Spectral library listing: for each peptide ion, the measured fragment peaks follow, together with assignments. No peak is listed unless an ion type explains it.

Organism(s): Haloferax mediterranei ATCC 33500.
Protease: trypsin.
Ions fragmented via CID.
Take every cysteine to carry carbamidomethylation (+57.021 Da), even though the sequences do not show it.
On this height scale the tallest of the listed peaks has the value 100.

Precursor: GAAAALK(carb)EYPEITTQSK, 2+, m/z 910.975
[129.103,13] "y1-H2O";
[214.120,15] "AAA internal";
[234.148,19] "y2";
[271.141,23] "b4";
[342.171,66] "b5";
[362.198,9] "y3";
[455.262,51] "b6";
[463.254,10] "y4";
[564.303,12] "y5";
[609.333,12] "b7-NH3";
[626.362,9] "b7";
[731.874,13] "y12-NH3^2+";
[738.377,19] "b8-NH3";
[755.393,22] "b8";
[901.427,13] "b9-NH3";
[902.467,22] "prec-NH3^2+";
[903.475,100] "y8";
[918.460,11] "b9";
[1066.543,30] "y9";
[1195.582,32] "y10";
[1366.673,12] "y11";
[1479.774,10] "y12"
Match confidence: strong, 90%

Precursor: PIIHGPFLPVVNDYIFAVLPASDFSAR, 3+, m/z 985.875
[70.064,14] "imm. P";
[86.096,36] "imm. L/I";
[136.077,18] "imm. Y";
[155.080,15] "GP internal";
[169.095,13] "PA internal";
[246.153,12] "y2";
[296.198,9] "PVV internal";
[431.262,10] "IFAV internal";
[480.263,10] "y4";
[482.244,13] "y9^2+";
[486.790,15] "b9^2+";
[595.272,11] "y5";
[700.402,12] "b13^2+";
[781.917,22] "b14^2+";
[838.461,11] "b15^2+";
[850.401,100] "y8";
[875.516,12] "b8";
[947.516,18] "b17^2+";
[948.012,29] "b17^2+ iso1";
[963.480,22] "y9";
[979.872,15] "prec-H2O^3+";
[997.049,23] "b18^2+";
[997.555,34] "b18^2+ iso1";
[1062.563,24] "y10";
[1071.618,12] "b10";
[1133.578,12] "y11";
[1280.657,17] "y12"
Match confidence: strong, 90%

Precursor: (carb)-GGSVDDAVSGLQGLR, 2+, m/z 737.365
[86.097,27] "imm. L/I";
[101.036,35] "b1";
[217.093,20] "a3";
[227.077,69] "b3-H2O";
[245.086,100] "b3";
[326.148,30] "b4-H2O";
[344.155,68] "b4";
[574.215,19] "b6";
[586.371,18] "y5";
[643.388,24] "y6";
[645.242,39] "b7";
[728.861,24] "prec-NH3^2+";
[730.414,65] "y7";
[744.311,17] "b8";
[829.485,31] "y8";
[1015.551,18] "y10";
[1130.573,30] "y11"
Match confidence: strong, 90%